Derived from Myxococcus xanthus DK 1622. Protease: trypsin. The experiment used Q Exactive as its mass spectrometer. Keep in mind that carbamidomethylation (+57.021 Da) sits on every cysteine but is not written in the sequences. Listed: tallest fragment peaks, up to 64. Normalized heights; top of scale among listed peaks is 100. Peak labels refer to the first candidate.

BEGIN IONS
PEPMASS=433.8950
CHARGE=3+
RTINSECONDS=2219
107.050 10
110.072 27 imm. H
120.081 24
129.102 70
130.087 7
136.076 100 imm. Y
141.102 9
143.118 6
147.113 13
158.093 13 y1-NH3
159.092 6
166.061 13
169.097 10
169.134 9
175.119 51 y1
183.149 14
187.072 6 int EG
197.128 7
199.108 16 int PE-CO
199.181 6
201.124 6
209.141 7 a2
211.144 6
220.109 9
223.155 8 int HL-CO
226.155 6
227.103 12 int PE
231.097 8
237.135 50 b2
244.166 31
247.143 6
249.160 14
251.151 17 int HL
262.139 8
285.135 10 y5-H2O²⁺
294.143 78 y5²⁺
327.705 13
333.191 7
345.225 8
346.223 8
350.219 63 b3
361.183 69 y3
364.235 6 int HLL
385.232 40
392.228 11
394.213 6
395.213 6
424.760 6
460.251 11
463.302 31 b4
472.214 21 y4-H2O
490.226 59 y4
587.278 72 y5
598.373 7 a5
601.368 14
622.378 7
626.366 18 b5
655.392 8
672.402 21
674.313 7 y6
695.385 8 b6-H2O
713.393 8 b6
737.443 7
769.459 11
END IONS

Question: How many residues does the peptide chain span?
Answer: Its length is 11 residues.

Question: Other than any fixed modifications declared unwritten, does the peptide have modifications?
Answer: No modifications to list.

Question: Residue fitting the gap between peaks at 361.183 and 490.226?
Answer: Here the gap is 129.043, a match for glutamate (E) with its residue mass of 129.043.

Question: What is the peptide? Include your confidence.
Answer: {"VHLLYSPEGER": "very strong"}

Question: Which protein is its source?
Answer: Polyketide synthase (MXAN_4292, Q1D4F6), residues 1017 to 1027.